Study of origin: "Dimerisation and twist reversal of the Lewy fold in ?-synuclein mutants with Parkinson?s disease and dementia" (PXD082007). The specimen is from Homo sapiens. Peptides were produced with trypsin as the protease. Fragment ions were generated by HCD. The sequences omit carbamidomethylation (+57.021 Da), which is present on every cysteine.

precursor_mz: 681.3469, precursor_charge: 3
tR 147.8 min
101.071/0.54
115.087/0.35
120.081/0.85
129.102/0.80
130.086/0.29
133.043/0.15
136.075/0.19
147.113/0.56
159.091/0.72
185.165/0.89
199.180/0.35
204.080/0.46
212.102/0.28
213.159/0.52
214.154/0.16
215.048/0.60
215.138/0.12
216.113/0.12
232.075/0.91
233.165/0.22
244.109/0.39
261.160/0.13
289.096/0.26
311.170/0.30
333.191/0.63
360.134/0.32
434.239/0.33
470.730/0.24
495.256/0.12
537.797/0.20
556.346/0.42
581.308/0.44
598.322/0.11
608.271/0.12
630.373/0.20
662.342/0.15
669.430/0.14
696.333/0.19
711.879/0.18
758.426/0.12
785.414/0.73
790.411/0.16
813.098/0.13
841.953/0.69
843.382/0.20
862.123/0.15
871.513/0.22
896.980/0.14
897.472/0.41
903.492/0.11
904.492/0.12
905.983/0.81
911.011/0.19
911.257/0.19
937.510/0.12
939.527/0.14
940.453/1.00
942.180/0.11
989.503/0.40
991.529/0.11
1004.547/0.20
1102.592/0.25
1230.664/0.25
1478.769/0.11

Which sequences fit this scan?
1. ACQIFVRNLPFDFTWK - 0.99

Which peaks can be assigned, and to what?
940.45  y7
232.08  b2
120.08  immonium F
905.98  y14^2+
129.10  y1-H2O
785.41  y12^2+
159.09  immonium W
841.95  y13^2+
333.19  y2
147.11  y1
101.07  immonium Q
204.08  a2
581.31  y4
897.47  y14-NH3^2+
989.50  b8
434.24  y3
360.13  b3
130.09  y1-NH3
289.10  int CQ
1102.59  b9
470.73  y7^2+
233.17  int IF-CO
696.33  y5
711.88  y11^2+
662.34  y10^2+
133.04  immonium C(cam)
896.98  y14-H2O^2+
261.16  int IF
608.27  int PFDFT
495.26  b8^2+

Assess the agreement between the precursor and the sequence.
Using the theoretical m/z of 681.3487, one obtains an error of -2.7 ppm.

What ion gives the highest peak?
The annotation at m/z 940.453 is y7, which stands for the last 7 residues (PFDFTWK), charge 1+.

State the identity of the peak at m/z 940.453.
m/z 940.453 is assigned as y7, that is, the last 7 residues (PFDFTWK), charge 1+.

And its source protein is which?
Heterogeneous nuclear ribonucleoprotein M (HNRNPM, P52272), residues 652 to 667.